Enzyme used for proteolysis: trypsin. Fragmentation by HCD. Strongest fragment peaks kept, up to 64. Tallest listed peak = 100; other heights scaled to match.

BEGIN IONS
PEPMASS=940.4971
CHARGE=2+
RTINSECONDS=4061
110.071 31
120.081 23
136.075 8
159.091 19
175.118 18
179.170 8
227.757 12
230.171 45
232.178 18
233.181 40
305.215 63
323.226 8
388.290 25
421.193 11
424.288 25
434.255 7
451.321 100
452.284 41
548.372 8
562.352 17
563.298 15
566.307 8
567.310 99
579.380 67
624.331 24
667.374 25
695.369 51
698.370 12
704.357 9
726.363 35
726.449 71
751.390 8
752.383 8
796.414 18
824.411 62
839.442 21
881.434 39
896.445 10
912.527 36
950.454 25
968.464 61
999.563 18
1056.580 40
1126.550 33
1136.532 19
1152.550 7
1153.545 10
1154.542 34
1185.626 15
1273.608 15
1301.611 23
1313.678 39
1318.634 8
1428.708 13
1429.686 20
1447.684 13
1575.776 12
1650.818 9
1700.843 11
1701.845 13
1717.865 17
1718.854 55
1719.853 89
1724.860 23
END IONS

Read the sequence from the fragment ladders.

The precursor has m/z 940.4971 and charge 2+, which gives a neutral mass of 1878.980 Da.

y series read C-terminus first; origin at water plus a proton (19.018):
y1 451.321: +432.303 = K(+304.21)
y2 579.380: +128.059 = Q
y3 726.449: +147.069 = F
y4 912.527: +186.078 = W
y5 999.563: +87.036 = S
y6 1056.580: +57.017 = G
y7 1185.626: +129.046 = E
y(n) 1313.678: +128.052 = a gap (could be Q, or A + G, in either order)
y(n) 1428.708: +115.030 = D
What remains between the final y ion and the whole peptide (MH+)? 451.28 = F with the terminal +304.21

The b series goes from the N-terminus, and its starting value is a proton (1.007):
b1 452.284: +451.277 = F with the terminal +304.21
b2 567.310: +115.026 = D
b3 624.331: +57.021 = G
b4 695.369: +71.038 = A
b5 824.411: +129.042 = E
b6 881.434: +57.023 = G
b7 968.464: +87.030 = S
b8 1154.542: +186.078 = W
b9 1301.611: +147.069 = F
b10 1429.686: +128.075 = Q
Last b ion to MH+ minus water: 432.29 = K(+304.21)

The matched peptide is [TMTpro]-FDGAEGSWFQK[TMTpro], calculated mass 1878.976 Da.

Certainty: secure
Annotated peaks: y1 (451.321); b2 (567.310); y3 (726.449); y2 (579.380); whole tag (305.215); b5 (824.411); b7 (968.464); b4 (695.369); b1 (452.284); y6 (1056.580); y9 (1313.678); b6 (881.434); y4 (912.527); b8 (1154.542); a8 (1126.550); a1 (424.288); b7-18 (950.454); a4 (667.374); b3 (624.331); imm. F (120.081); b9 (1301.611); b10 (1429.686); b8-18 (1136.532); imm. W (159.091); y5 (999.563); a5 (796.414); y2-17 (562.352); y7 (1185.626); y10 (1428.708)